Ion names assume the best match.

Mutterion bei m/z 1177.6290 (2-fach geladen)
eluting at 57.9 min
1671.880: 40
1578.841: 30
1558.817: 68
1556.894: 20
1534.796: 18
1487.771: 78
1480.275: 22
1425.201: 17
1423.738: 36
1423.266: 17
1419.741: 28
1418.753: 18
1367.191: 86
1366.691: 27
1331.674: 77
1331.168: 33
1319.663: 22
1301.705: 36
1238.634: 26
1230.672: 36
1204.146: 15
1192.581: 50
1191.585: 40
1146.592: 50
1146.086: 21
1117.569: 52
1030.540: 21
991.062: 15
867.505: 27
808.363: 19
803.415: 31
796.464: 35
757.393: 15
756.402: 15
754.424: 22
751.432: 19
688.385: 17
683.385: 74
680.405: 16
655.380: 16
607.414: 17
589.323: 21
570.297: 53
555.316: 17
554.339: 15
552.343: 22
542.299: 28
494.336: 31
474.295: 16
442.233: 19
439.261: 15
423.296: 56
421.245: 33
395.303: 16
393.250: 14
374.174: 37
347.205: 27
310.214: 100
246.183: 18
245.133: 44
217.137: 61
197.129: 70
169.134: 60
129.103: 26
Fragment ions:
* 246.183 = y2 +VK
* 474.295 = y4 +ID
* 589.323 = y5 +D
* 688.385 = y6 +V
* 803.415 = y7 +D
* 1030.540 = y9 +NI
* 1117.569 = y10 +S
* 1230.672 = y11 +L
* 1301.705 = y12 +A
* 1487.771 = y14 +GE
* 1558.817 = y15 +A
* 1671.880 = y16 +L
* 991.062 = y19++ +PVI
* 245.133 = b2 +LM
* 374.174 = b3 +E
* 570.297 = b5 +PV
* 683.385 = b6 +I
* 796.464 = b7 +L
* 867.505 = b8 +A
* 129.103 = y1-H2O
* 1534.796 = b15-NH3
* 217.137 = a2
* 310.214 = internal PVI
* 423.296 = internal PVIL
* 442.233 = internal NIDV
* 494.336 = internal PVILA
Call: LMEPVILAGEALSNIDVDIDVK, confident
Modified residues: none
Error: -0.7 ppm
Intensity explained: 48%
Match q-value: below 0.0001

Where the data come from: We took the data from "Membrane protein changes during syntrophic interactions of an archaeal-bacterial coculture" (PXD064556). The study covers Nitratidesulfovibrio vulgaris str. Hildenborough and Methanococcus maripaludis S2. The sample: treatment: monoculture; material: whole cells; medium: CCMA medium, anaerobic, 37 °C; time: stationary phase. Proteins were subjected to digestion with trypsin. How were the spectra acquired? On Orbitrap Exploris 480, using HCD.